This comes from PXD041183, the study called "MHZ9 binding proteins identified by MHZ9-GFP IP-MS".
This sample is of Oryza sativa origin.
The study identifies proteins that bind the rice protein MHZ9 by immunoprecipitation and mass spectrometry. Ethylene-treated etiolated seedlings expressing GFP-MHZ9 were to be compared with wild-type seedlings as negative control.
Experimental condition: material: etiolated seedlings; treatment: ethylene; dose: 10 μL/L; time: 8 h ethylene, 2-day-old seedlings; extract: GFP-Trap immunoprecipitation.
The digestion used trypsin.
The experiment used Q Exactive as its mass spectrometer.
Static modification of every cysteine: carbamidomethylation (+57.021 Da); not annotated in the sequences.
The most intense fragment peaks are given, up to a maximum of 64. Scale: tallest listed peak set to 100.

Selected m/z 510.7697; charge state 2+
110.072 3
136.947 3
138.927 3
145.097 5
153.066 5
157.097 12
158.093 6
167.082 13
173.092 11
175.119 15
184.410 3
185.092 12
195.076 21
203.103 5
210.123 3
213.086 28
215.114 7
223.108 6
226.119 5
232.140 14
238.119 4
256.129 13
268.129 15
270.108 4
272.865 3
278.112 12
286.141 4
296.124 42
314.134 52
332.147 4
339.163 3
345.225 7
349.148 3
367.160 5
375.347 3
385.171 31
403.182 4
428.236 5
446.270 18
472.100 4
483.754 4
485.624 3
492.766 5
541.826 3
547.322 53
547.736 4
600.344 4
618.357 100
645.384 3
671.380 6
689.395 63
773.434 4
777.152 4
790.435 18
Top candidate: (+42.01)-STTAATTLGR
Confidence: almost certain, 99%
Molecular formula: C41H73N13O17 | Calculated monoisotopic mass: 1019.5247 Da | Precursor error: +0.1 ppm | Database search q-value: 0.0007 | Organism: Oryza sativa | Order not fixed by the main ion series: S1-T2
Peak assignments: internal TA-CO 145.097, y1-NH3 158.093, internal TA 173.092, y1 175.119, a2 203.103, b2-H2O 213.086, y2-NH3 215.114, y2 232.140, b3-H2O 314.134, b3 332.147, y3 345.225, b4-H2O 385.171, b4 403.182, y4 446.270, y5 547.322, y6-H2O 600.344, y6 618.357, y7-H2O 671.380, y7 689.395, y8 790.435